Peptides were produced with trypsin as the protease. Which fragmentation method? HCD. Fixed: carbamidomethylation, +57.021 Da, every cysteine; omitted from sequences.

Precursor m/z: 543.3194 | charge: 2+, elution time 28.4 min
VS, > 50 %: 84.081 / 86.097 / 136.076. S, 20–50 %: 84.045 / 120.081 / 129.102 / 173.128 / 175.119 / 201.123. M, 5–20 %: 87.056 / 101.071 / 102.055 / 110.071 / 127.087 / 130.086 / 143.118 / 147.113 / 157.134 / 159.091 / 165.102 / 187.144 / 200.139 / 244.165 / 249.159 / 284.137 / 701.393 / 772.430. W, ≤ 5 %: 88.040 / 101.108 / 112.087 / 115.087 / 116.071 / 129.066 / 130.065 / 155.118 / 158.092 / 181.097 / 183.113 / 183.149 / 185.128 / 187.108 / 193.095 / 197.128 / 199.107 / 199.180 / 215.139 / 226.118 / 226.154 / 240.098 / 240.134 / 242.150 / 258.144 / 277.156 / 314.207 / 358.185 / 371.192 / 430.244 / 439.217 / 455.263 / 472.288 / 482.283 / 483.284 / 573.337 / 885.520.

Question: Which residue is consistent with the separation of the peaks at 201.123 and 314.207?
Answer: The gap is 113.084, which matches leucine or isoleucine (L/I), residue mass 113.084.

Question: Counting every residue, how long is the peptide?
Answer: Residues: 10.

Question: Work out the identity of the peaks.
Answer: 175.119 [y1] | 472.288 [y4] | 772.430 [y7] | 885.520 [y8] | 201.123 [b2] | 314.207 [b3] | 158.092 [y1-NH3] | 455.263 [y4-NH3] | 183.113 [b2-H2O] | 173.128 [a2] | 84.081 [imm K-NH3] | 86.097 [imm L/I] | 88.040 [imm D] | 101.108 [imm K] | 112.087 [imm R-NH3]

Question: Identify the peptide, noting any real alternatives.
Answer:
1. SLLKGDSPIR, 0.99

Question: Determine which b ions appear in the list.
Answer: b2 and b3.

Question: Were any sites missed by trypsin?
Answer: After K4; 1 in total.